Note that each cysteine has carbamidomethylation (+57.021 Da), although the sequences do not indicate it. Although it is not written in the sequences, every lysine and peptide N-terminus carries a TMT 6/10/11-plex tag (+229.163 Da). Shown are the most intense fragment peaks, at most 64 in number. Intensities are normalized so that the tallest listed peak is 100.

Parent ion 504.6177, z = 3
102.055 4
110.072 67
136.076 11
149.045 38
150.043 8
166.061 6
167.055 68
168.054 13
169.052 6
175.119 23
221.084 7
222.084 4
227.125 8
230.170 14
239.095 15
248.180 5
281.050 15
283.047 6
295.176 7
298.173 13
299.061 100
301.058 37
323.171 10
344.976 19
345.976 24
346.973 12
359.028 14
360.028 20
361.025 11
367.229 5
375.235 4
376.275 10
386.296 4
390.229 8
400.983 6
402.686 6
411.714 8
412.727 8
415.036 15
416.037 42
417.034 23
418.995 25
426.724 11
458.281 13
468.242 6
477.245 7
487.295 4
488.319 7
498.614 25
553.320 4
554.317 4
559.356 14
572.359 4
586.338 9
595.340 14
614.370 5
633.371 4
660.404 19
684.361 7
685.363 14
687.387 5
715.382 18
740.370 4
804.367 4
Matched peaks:
102.055  immonium E
110.072  immonium H
175.119  y1
230.170  intact tag
375.235  y3
390.229  y7-H2O(2+)
426.724  b5(2+)
458.281  b2
468.242  b6-H2O(2+)
477.245  b6(2+)
488.319  y4
498.614  p-H2O(3+)
559.356  y5
586.338  b3
660.404  y6
687.387  a4
715.382  b4
First choice: LDQEHTALTVR - 99%
Mods: only the fixed ones | Formula: C62[13C]4H111N18[15N]O21 | Calculated mass: 1510.8306 Da | Mass error: +0.4 ppm | Observed mass: 1510.831 Da

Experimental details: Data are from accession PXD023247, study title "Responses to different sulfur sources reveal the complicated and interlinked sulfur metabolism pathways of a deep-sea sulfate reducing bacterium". Organism of origin: Oceanidesulfovibrio marinus. The sample: run type: fraction series; strain: CS1; material: cells. The digestion used trypsin. Spectra from Q Exactive Plus, fragmentation method HCD.